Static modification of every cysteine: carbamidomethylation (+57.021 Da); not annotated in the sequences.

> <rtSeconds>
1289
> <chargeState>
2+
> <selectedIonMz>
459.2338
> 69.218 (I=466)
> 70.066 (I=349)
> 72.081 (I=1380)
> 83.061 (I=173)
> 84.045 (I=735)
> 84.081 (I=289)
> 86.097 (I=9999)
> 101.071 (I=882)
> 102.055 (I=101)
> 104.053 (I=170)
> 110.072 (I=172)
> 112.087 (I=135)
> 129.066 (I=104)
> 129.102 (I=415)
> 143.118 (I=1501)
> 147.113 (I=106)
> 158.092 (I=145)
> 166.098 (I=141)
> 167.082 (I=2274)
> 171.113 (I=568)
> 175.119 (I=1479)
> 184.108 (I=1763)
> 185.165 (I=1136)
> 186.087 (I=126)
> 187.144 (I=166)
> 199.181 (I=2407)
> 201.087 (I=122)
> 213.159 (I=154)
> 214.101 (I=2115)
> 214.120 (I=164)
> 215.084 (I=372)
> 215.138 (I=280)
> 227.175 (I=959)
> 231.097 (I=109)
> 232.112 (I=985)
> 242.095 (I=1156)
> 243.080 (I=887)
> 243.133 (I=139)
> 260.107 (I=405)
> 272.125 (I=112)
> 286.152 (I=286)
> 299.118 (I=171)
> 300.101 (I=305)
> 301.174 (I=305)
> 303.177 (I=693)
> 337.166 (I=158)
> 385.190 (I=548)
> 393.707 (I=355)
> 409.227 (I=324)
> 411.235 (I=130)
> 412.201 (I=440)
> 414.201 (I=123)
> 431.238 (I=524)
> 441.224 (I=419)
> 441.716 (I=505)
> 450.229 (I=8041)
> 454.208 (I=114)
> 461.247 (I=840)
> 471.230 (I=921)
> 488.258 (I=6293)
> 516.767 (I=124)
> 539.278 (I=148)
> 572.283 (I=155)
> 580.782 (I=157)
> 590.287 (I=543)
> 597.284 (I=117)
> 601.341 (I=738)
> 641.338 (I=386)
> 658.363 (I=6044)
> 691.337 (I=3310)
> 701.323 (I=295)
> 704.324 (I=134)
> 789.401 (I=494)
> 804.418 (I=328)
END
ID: QMGLGQQR
Certainty: 99%
Mods: none; Formula: C36H64N14O12S; Precursor error: -2.0 ppm; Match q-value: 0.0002; Observed mass: 916.453 Da
Annotated peaks:
- 86.097: imm. L/I
- 450.229: p-H2O^2+
- 488.258: y(4)
- 658.363: y(6)
- 143.118: internal GL-CO
- 175.119: y(1)
- 242.095: b(2)-H2O
- 232.112: a(2)
- 471.230: y(4)-NH3
- 243.080: b(2)-NH3
- 101.071: a(1)
- 601.341: y(5)
- 84.045: imm. Q-NH3
- 303.177: y(2)
- 171.113: internal GL
- 431.238: y(3)
- 789.401: y(7)
- 412.201: b(4)-H2O
- 260.107: b(2)
- 641.338: y(6)-NH3
- 300.101: b(3)-NH3
- 301.174: y(5)^2+
- 286.152: y(2)-NH3
- 299.118: b(3)-H2O
- 104.053: imm. M
- 158.092: y(1)-NH3
- 112.087: imm. R-NH3
- 186.087: internal GQ
- 597.284: b(6)-H2O
Further peaks fit a co-eluting peptide: LLTETQGR, charge 2, m/z 459.26; its peaks: b(2) 227.175, y(4) 461.247, y(5) 590.287, y(6) 691.337, y(7) 804.418

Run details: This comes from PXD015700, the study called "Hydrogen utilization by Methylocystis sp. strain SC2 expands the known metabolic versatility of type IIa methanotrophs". In terms of species, the sample is from Methylocystis hydrogenophila. Sample conditions: strain: SC2; material: cells. For digestion, trypsin was used. Which instrument? Q Exactive.